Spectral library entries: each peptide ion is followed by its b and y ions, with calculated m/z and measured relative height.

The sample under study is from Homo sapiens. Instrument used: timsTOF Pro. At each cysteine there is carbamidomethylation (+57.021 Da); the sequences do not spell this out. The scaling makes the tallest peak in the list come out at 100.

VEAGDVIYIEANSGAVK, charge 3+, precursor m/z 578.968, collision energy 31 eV
BEGIN PEAKS
  229.118[31] b2
  246.181[39] y2
  317.218[47] y3
  357.177[27] b4
  374.240[93] y4
  461.272[10] y5
  472.204[28] b5
  526.275[61] y10^2
  571.272[100] b6
  575.315[89] y6
  646.352[78] y7
  684.356[100] b7
  718.375[33] y14^2
  775.394[59] y8
  847.420[21] b8
  888.479[95] y9
  960.504[21] b9
  1051.542[20] y10
END PEAKS

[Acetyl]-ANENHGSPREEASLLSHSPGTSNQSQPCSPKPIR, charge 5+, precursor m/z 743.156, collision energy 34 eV
BEGIN PEAKS
  349.221[89] y6^2
  385.256[39] y3
  471.183[49] b4
  477.763[100] y8^2
  585.308[72] y10^2
  608.242[62] b5
  610.404[56] y5
  665.264[79] b6
  667.790[74] b12^2
  697.436[71] y6
  711.306[56] b13^2
  749.875[61] y13^2
  752.296[21] b7
  824.390[61] b15^2
  828.910[56] y15^2
  857.466[54] y7
  867.906[69] b16^2
  877.436[84] y16^2
  936.435[63] b17^2
  954.519[57] y8
  979.951[81] b18^2
END PEAKS

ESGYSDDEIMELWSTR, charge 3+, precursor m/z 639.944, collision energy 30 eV
BEGIN PEAKS
  363.199[44] y3
  437.167[48] b4
  461.726[34] y7^2
  524.199[51] b5
  549.278[100] y4
  639.226[23] b6
  662.362[56] y5
  754.253[25] b7
  791.405[43] y6
  883.295[17] b8
  922.445[35] y7
  996.379[24] b9
  1035.529[17] y8
  1127.420[30] b10
  1256.462[11] b11
END PEAKS

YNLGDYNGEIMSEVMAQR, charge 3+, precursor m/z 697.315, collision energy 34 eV
BEGIN PEAKS
  278.114[53] b2
  374.215[27] y3
  391.198[29] b3
  410.703[35] y7^2
  476.223[58] y8^2
  505.255[81] y4
  563.246[23] b5
  604.324[61] y5
  682.818[31] y12^2
  726.309[32] b6
  733.366[57] y6
  820.398[100] y7
  840.352[21] b7
  897.374[30] b8
  951.439[24] y8
  1026.416[42] b9
  1064.523[57] y9
  1139.500[20] b10
  1270.541[33] b11
END PEAKS

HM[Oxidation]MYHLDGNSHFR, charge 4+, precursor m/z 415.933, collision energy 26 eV
BEGIN PEAKS
  285.102[54] b2
  322.187[66] y2
  416.688[100] y7^2
  459.246[54] y3
  501.202[23] b8^2
  546.278[88] y4
  660.321[27] y5
  717.343[68] y6
  832.370[34] y7
END PEAKS

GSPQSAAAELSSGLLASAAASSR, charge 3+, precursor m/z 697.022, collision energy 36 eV
BEGIN PEAKS
  349.183[55] y3
  370.172[26] b4
  420.220[62] y4
  457.204[31] b5
  473.769[63] y10^2
  491.257[57] y5
  528.241[26] b6
  562.294[40] y6
  589.312[29] y13^2
  599.278[22] b7
  649.326[83] y7
  670.315[41] b8
  720.363[100] y8
  799.358[25] b9
  833.448[92] y9
  912.442[20] b10
  946.532[15] y10
  999.474[21] b11
  1003.553[26] y11
  1090.585[40] y12
  1143.528[35] b13
  1177.617[26] y13
  1256.612[23] b14
  1369.696[25] b15
END PEAKS

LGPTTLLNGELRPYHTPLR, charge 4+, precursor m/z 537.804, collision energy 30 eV
BEGIN PEAKS
  385.256[58] y3
  442.243[100] y7^2
  486.303[57] y4
  583.345[81] b6
  623.362[43] y5
  669.867[75] y11^2
  726.889[60] y12^2
  786.426[76] y6
  839.973[90] y14^2
  883.478[51] y7
  941.021[65] y16^2
END PEAKS

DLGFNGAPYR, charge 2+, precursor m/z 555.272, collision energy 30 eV
BEGIN PEAKS
  229.118[42] b2
  286.140[46] b3
  338.182[45] y2
  433.208[19] b4
  435.235[38] y3
  506.272[20] y4
  547.251[37] b5
  563.294[54] y5
  604.273[21] b6
  675.310[45] b7
  677.337[100] y6
  772.362[24] b8
  824.405[23] y7
  881.426[74] y8
END PEAKS

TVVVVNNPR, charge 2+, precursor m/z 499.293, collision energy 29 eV
BEGIN PEAKS
  272.172[33] y2
  300.192[17] b3
  386.215[22] y3
  500.258[25] y4
  599.326[100] y5
  698.394[70] y6
  797.463[52] y7
  823.467[11] b8
  896.531[15] y8
END PEAKS

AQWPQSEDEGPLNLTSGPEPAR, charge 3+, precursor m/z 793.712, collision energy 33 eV
BEGIN PEAKS
  313.666[80] y6^2
  343.209[62] y3
  386.182[57] b3
  407.706[57] y8^2
  569.304[43] y5
  611.294[38] b5
  626.326[67] y6
  626.338[42] y12^2
  654.849[62] y13^2
  698.326[73] b6
  713.358[100] y7
  814.405[30] y8
  827.368[62] b7
  927.489[45] y9
  942.395[17] b8
  1041.532[17] y10
  1128.459[48] b10
END PEAKS

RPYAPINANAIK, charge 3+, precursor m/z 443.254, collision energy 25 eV
BEGIN PEAKS
  254.161[52] b2
  260.197[12] y2
  331.234[40] y3
  406.724[51] b7^2
  417.224[66] b3
  420.751[56] y8^2
  445.277[58] y4
  488.262[100] b4
  516.314[41] y5
  585.314[44] b5
  586.327[20] y11^2
  591.325[21] b11^2
  630.357[72] y6
  698.398[25] b6
  743.441[17] y7
  812.441[36] b7
  840.494[39] y8
  883.478[23] b8
END PEAKS

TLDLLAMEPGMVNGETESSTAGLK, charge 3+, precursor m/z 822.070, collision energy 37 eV
BEGIN PEAKS
  317.218[58] y3
  330.166[48] b3
  443.250[100] b4
  556.334[60] b5
  627.371[32] b6
  663.367[70] y7
  789.377[38] y16^2
  792.410[47] y8
  887.454[37] b8
  893.457[42] y9
  1022.500[64] y10
  1079.521[42] y11
END PEAKS